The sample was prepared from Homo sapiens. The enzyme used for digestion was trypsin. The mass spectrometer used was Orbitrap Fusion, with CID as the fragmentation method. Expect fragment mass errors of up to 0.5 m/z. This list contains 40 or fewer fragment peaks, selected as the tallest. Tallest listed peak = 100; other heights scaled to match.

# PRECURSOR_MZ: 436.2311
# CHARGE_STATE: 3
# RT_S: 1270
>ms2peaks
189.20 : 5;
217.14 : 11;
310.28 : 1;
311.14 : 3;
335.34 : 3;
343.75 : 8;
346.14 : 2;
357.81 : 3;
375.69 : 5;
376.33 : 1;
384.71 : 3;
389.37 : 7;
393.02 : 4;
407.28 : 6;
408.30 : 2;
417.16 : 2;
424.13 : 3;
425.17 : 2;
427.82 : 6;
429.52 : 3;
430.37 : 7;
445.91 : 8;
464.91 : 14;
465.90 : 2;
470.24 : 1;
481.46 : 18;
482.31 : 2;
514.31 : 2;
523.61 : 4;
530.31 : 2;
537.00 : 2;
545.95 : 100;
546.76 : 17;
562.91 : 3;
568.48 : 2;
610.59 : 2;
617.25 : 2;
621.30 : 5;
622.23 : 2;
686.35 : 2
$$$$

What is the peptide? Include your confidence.
SEEAIRPYVSR, 98%

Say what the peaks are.
217.14 (b2); 311.14 (y5++); 343.75 (b6++); 346.14 (b3); 389.37 (y6++); 417.16 (b4); 445.91 (y7++); 464.91 (b8-H2O++); 481.46 (y8++); 530.31 (b5); 545.95 (y9++); 621.30 (y5); 622.23 (y5 isotope); 686.35 (b6)